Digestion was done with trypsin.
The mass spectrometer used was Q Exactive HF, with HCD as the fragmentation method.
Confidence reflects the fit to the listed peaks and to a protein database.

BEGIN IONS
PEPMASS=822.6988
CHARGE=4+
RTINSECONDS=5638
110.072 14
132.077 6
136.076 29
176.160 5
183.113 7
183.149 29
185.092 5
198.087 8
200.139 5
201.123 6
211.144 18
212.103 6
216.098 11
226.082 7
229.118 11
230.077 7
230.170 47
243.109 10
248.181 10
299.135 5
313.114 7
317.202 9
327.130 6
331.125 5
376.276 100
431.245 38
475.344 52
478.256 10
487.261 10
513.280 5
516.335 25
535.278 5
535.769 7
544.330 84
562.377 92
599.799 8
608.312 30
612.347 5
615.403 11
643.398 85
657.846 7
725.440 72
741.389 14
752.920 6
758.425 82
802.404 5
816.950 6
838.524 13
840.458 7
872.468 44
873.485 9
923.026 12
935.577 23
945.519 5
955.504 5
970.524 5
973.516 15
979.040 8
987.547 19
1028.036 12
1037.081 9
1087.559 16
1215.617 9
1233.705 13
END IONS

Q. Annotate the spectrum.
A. y1 (376.276) | y2 (475.344) | y3 (562.377) | y4 (725.440) | y5 (838.524) | y6 (935.577) | y9 (1233.705) | y11++ (752.920) | y12++ (816.950) | y13++ (873.485) | y14++ (923.026) | y15++ (987.547) | y16++ (1037.081) | b1 (317.202) | b2 (431.245) | b3 (544.330) | b4 (643.398) | b5 (758.425) | b6 (872.468) | b7 (973.516) | b8 (1087.559) | b9 (1215.617) | b15++ (970.524) | b16++ (1028.036) | y15-NH3++ (979.040) | b7-H2O (955.504) | a3 (516.335) | a4 (615.403) | a7 (945.519) | internal PL-CO (183.149) | internal SP (185.092) | internal NT-H2O (198.087) | internal VE-CO (201.123) | internal PL (211.144) | internal PN (212.103) | internal NT (216.098) | internal VE (229.118) | internal DN (230.077) | internal NQ (243.109) | internal PNS (299.135) | internal DNT-H2O (313.114) | internal DPN (327.130) | internal DNT (331.125) | internal LQRD (513.280) | immonium Y (136.076) | cleaved tag (230.170)

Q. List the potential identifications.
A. [+229.1629]-SNLVDNTNQVEVLQRDPNSPLYSVK[+229.1629]
Estimated confidence: very high, 99%

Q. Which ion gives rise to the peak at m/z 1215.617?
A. m/z 1215.617, ion b9, the first 9 residues (SNLVDNTNQ), charge 1+.

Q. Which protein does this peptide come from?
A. ATP-dependent RNA helicase DDX19A (DDX19A, Q9NUU7), residues 67 to 91; number of other genes with the same peptide: 1.